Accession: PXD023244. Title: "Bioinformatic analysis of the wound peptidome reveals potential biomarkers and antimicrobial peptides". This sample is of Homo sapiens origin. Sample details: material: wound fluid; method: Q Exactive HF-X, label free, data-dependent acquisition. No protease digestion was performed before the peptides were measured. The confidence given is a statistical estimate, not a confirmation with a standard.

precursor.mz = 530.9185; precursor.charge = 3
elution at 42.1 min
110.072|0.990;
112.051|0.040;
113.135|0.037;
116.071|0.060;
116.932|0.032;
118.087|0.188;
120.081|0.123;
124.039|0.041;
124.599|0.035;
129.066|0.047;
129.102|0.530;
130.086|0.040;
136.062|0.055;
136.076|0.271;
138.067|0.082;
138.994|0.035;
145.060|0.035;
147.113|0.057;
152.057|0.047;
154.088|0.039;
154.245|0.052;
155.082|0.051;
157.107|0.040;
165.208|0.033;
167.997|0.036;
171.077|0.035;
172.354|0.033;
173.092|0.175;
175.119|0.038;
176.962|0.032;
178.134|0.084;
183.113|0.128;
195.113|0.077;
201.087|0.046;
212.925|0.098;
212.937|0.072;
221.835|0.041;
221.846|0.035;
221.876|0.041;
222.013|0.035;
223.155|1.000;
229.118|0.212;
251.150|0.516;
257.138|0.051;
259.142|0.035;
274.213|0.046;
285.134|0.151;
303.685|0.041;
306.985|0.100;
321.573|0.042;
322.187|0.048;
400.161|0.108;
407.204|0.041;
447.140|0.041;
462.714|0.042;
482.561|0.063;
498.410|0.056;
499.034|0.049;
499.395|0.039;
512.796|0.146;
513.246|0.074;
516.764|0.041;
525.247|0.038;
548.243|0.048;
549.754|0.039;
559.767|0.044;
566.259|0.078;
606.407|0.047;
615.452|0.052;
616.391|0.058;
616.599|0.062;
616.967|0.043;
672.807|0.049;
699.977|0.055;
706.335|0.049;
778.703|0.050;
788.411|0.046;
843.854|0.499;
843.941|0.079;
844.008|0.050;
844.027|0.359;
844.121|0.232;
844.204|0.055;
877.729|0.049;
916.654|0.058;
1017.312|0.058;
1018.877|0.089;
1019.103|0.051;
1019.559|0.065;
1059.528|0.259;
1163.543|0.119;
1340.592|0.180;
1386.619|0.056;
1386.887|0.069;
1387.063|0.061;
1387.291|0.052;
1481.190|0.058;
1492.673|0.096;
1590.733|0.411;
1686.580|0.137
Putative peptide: HIAEDSDRKYEEV (confidence 0.99)
Modified residues: none; Molecular formula: C67H103N19O26; Precursor mass error: +0.9 ppm; Cleavages seen: 6 of 12; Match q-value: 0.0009; From protein: Tropomyosin beta chain (TPM2, P07951); Protein positions: 153-165; Observed mass: 1589.734 Da
Ion assignments:
118.087 y1
513.246 y8++
1340.592 y11
251.150 b2
322.187 b3
566.259 b5
462.714 b8++
672.807 b11++
229.118 y2-H2O
548.243 b5-H2O
223.155 a2
525.247 p-NH3+++
1590.733 p
110.072 imm(H)
136.076 imm(Y)